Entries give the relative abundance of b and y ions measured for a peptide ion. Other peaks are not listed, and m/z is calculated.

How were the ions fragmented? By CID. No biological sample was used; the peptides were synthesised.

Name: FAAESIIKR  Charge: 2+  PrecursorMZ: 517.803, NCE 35
  (175.119 9) (y1)
  (219.113 27) (b2)
  (265.195 1) (y4²⁺)
  (290.150 13) (b3)
  (303.214 10) (y2)
  (308.711 11) (y5²⁺)
  (373.232 6) (y6²⁺)
  (408.751 100) (y7²⁺)
  (416.298 24) (y3)
  (419.193 8) (b4)
  (444.269 47) (y8²⁺)
  (506.225 2) (b5)
  (529.382 15) (y4)
  (616.414 59) (y5)
  (619.309 4) (b6)
  (732.393 2) (b7)
  (745.457 30) (y6)
  (816.494 57) (y7)
  (860.488 1) (b8)
  (887.531 4) (y8)

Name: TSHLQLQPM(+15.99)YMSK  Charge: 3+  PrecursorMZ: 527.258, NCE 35
  (163.577 1) (b3²⁺)
  (183.096 1) (y3²⁺)
  (189.087 1) (b2)
  (220.119 1) (b4²⁺)
  (234.145 2) (y2)
  (284.148 1) (b5²⁺)
  (338.146 1) (y5²⁺)
  (340.690 9) (b6²⁺)
  (365.185 2) (y3)
  (386.672 58) (y6²⁺)
  (404.719 45) (b7²⁺)
  (439.230 2) (b4)
  (450.701 3) (y7²⁺)
  (453.246 2) (b8²⁺)
  (507.243 4) (y8²⁺)
  (526.763 1) (b9²⁺)
  (528.249 1) (y4)
  (567.289 10) (b5)
  (571.273 1) (y9²⁺)
  (608.295 2) (b10²⁺)
  (673.815 3) (b11²⁺)
  (675.284 2) (y5)
  (680.373 8) (b6)
  (696.344 5) (y11²⁺)
  (717.331 2) (b12²⁺)
  (739.860 1) (y12²⁺)
  (772.337 100) (y6)
  (808.431 17) (b7)
  (900.395 2) (y7)
  (905.484 1) (b8)
  (1013.479 1) (y8)
  (1141.538 1) (y9)

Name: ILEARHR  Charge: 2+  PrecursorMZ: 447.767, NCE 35
  (175.119 32) (y1)
  (227.175 7) (b2)
  (270.162 33) (y4²⁺)
  (292.182 8) (b5²⁺)
  (312.178 100) (y2)
  (334.683 8) (y5²⁺)
  (356.218 4) (b3)
  (391.225 10) (y6²⁺)
  (427.255 4) (b4)
  (468.279 2) (y3)
  (539.316 3) (y4)
  (583.356 11) (b5)
  (668.359 7) (y5)
  (720.415 30) (b6)
  (781.443 1) (y6)

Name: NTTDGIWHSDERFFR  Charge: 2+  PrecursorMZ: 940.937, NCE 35
  (317.146 1) (b3)
  (322.187 1) (y2)
  (432.173 1) (b4)
  (469.256 3) (y3)
  (478.733 1) (y7²⁺)
  (489.194 1) (b5)
  (506.728 1) (b9²⁺)
  (547.262 1) (y8²⁺)
  (564.241 1) (b10²⁺)
  (602.278 1) (b6)
  (625.357 4) (y4)
  (640.302 3) (y9²⁺)
  (706.813 1) (b12²⁺)
  (725.355 100) (y11²⁺)
  (754.399 19) (y5)
  (780.347 1) (b13²⁺)
  (782.868 2) (y12²⁺)
  (788.357 2) (b7)
  (833.392 2) (y13²⁺)
  (853.882 1) (b14²⁺)
  (869.426 2) (y6)
  (883.916 2) (y14²⁺)
  (925.416 2) (b8)
  (956.458 1) (y7)
  (1012.448 1) (b9)
  (1093.517 1) (y8)
  (1127.475 13) (b10)
  (1256.518 3) (b11)
  (1279.597 1) (y9)
  (1392.681 1) (y10)
  (1412.619 1) (b12)
  (1449.702 1) (y11)
  (1559.687 1) (b13)
  (1706.756 1) (b14)

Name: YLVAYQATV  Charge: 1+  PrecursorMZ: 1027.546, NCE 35
  (290.171 1) (y3)
  (376.223 4) (b3)
  (418.230 9) (y4)
  (447.260 13) (b4)
  (581.293 13) (y5)
  (610.324 22) (b5)
  (652.330 8) (y6)
  (738.382 52) (b6)
  (751.398 10) (y7)
  (809.419 100) (b7)
  (864.483 2) (y8)
  (910.467 82) (b8)

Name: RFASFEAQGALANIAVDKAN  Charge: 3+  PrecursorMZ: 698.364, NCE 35
  (204.098 1) (y2)
  (304.177 1) (b2)
  (305.161 1) (b5²⁺)
  (332.193 1) (y3)
  (365.708 1) (y7²⁺)
  (369.682 1) (b6²⁺)
  (375.214 1) (b3)
  (405.201 1) (b7²⁺)
  (422.730 1) (y8²⁺)
  (447.220 3) (y4)
  (458.248 1) (y9²⁺)
  (462.246 1) (b4)
  (469.230 1) (b8²⁺)
  (497.741 1) (b9²⁺)
  (533.259 2) (b10²⁺)
  (546.288 4) (y5)
  (550.309 1) (y11²⁺)
  (578.820 1) (y12²⁺)
  (589.801 3) (b11²⁺)
  (609.314 1) (b5)
  (617.325 7) (y6)
  (625.320 8) (b12²⁺)
  (642.849 1) (y13²⁺)
  (678.367 1) (y14²⁺)
  (682.341 2) (b13²⁺)
  (730.409 2) (y7)
  (738.883 17) (b14²⁺)
  (742.889 1) (y15²⁺)
  (774.402 7) (b15²⁺)
  (809.394 1) (b7)
  (823.936 12) (b16²⁺)
  (844.452 2) (y8)
  (859.939 1) (y17²⁺)
  (881.450 11) (b17²⁺)
  (895.458 1) (y18²⁺)
  (915.489 1) (y9)
  (937.453 1) (b8)
  (945.497 35) (b18²⁺)
  (968.992 1) (y19²⁺)
  (981.016 100) (b19²⁺)
  (994.474 1) (b9)
  (1028.573 1) (y10)
  (1065.511 1) (b10)
  (1099.611 1) (y11)
  (1156.632 1) (y12)
  (1178.595 1) (b11)
  (1249.632 1) (b12)
  (1363.675 1) (b13)
  (1476.759 1) (b14)
  (1547.797 1) (b15)
  (1646.865 1) (b16)

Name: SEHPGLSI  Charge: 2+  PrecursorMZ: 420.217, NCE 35
  (110.071 1) (imm(H))
  (132.102 21) (y1)
  (217.082 8) (b2)
  (219.134 60) (y2)
  (226.100 1) (b4²⁺)
  (311.153 1) (b6²⁺)
  (312.179 1) (y6²⁺)
  (332.218 4) (y3)
  (354.141 53) (b3)
  (354.669 53) (b7²⁺)
  (451.194 1) (b4)
  (486.292 45) (y5)
  (508.215 4) (b5)
  (621.299 100) (b6)
  (623.351 19) (y6)
  (708.331 94) (b7)
  (752.394 1) (y7)

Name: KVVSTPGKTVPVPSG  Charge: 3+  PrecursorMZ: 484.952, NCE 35
  (163.071 2) (y2)
  (164.123 1) (b3²⁺)
  (207.639 1) (b4²⁺)
  (228.171 1) (b2)
  (258.163 1) (b5²⁺)
  (260.124 100) (y3)
  (306.689 1) (b6²⁺)
  (327.239 4) (b3)
  (335.200 1) (b7²⁺)
  (359.193 1) (y4)
  (399.248 1) (b8²⁺)
  (414.271 2) (b4)
  (421.243 1) (y9²⁺)
  (449.771 1) (b9²⁺)
  (456.245 7) (y5)
  (469.769 4) (y10²⁺)
  (499.306 25) (b10²⁺)
  (515.319 18) (b5)
  (520.293 1) (y11²⁺)
  (547.832 2) (b11²⁺)
  (555.314 1) (y6)
  (563.809 1) (y12²⁺)
  (612.372 1) (b6)
  (613.343 1) (y13²⁺)
  (645.893 9) (b13²⁺)
  (656.361 1) (y7)
  (662.877 1) (y14²⁺)
  (669.393 1) (b7)
  (689.409 6) (b14²⁺)
  (784.456 1) (y8)
  (797.488 1) (b8)
  (841.478 1) (y9)
  (898.536 1) (b9)
  (938.531 1) (y10)
  (997.604 1) (b10)
  (1094.657 1) (b11)
  (1126.610 1) (y12)

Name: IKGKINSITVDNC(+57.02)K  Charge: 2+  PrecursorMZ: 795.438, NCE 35
  (242.186 2) (b2)
  (299.208 3) (b3)
  (307.143 10) (y2)
  (421.186 46) (y3)
  (425.210 1) (y7²⁺)
  (427.303 14) (b4)
  (478.300 1) (b9²⁺)
  (527.835 1) (b10²⁺)
  (536.213 33) (y4)
  (540.387 18) (b5)
  (582.290 2) (y10²⁺)
  (585.348 2) (b11²⁺)
  (635.282 21) (y5)
  (642.370 5) (b12²⁺)
  (646.337 11) (y11²⁺)
  (654.430 18) (b6)
  (674.848 100) (y12²⁺)
  (722.385 22) (b13²⁺)
  (736.329 64) (y6)
  (738.896 50) (y13²⁺)
  (741.462 63) (b7)
  (849.413 18) (y7)
  (854.546 53) (b8)
  (936.445 33) (y8)
  (955.594 14) (b9)
  (1050.488 77) (y9)
  (1054.662 37) (b10)
  (1163.573 58) (y10)
  (1169.689 65) (b11)
  (1283.732 10) (b12)
  (1291.667 7) (y11)
  (1348.689 42) (y12)
  (1443.762 3) (b13)
  (1476.784 1) (y13)

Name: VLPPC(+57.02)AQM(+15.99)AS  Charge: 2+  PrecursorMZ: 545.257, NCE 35
  (177.087 9) (y2)
  (213.160 35) (b2)
  (310.213 8) (b3)
  (324.122 35) (y3)
  (407.265 16) (b4)
  (452.181 86) (y4)
  (523.218 94) (y5)
  (567.296 36) (b5)
  (638.333 100) (b6)
  (683.249 8) (y6)
  (766.392 65) (b7)
  (780.302 21) (y7)
  (877.354 95) (y8)
  (913.427 87) (b8)
  (984.464 32) (b9)
  (990.438 1) (y9)